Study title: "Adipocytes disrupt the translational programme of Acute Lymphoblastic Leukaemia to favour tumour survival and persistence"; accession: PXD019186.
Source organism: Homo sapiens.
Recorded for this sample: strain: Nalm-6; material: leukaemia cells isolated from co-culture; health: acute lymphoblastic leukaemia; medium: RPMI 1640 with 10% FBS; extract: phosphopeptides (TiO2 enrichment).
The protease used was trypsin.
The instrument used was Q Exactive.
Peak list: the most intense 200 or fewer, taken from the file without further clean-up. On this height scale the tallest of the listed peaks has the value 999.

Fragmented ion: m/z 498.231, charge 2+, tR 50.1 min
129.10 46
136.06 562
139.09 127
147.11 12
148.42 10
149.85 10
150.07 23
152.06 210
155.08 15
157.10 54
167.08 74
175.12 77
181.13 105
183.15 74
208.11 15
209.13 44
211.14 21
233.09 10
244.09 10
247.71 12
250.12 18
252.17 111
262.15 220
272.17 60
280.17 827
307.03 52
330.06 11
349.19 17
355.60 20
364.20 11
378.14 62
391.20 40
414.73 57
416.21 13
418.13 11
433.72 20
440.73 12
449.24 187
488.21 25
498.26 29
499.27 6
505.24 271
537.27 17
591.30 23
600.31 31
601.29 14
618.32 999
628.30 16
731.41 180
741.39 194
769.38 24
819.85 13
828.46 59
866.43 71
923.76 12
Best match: S(+79.97)PIINESR, 0.99
Modifications: phosphorylation on S1 | Monoisotopic mass: 994.4485 Da | Bonds covered: 6 of 7 | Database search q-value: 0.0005 | Precursor neutral mass: 994.447 Da | Stretches of unproven order: N5-E6
Fragment annotation: y5 at 618.32; b3-H3PO4 at 280.17; y4 at 505.24; y2 at 262.15; precursor-H3PO4++ at 449.24; y6 at 731.41; y1 at 175.12; int. PI-CO at 183.15; b2-H3PO4 at 167.08; b3 at 378.14; y7 at 828.46; y7++ at 414.73; y5-H2O at 600.31; y4-NH3 at 488.21; int. PI at 211.14; y5-NH3 at 601.29; int. NE at 244.09